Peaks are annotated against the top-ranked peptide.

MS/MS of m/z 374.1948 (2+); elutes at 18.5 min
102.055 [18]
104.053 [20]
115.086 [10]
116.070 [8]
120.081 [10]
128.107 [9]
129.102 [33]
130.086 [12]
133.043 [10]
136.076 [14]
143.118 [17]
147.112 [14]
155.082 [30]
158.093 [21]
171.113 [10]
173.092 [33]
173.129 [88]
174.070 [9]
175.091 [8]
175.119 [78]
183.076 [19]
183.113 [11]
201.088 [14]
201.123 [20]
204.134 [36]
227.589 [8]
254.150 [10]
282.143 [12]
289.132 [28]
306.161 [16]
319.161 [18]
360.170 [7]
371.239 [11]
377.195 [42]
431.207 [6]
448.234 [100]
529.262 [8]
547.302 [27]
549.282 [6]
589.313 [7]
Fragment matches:
| m/z | ion |
|---|---|
| 175.119 | y1 |
| 306.161 | y2 |
| 377.195 | y3 |
| 448.234 | y4 |
| 547.302 | y5 |
| 201.088 | b2 |
| 158.093 | y1-NH3 |
| 289.132 | y2-NH3 |
| 360.170 | y3-NH3 |
| 431.207 | y4-NH3 |
| 183.076 | b2-H2O |
| 282.143 | b3-H2O |
| 102.055 | a1 |
| 173.092 | a2 |
| 143.118 | internal-AV-CO |
| 171.113 | internal-AV |
| 104.053 | Imm-M |
Possible sequences: {"EAVAAMR": "99%"}
Modifications: none
Precursor mass error: +0.7 ppm

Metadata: Taxon: Drosophila melanogaster. The protease here was trypsin. MS instrument: Q Exactive | fragmentation: HCD.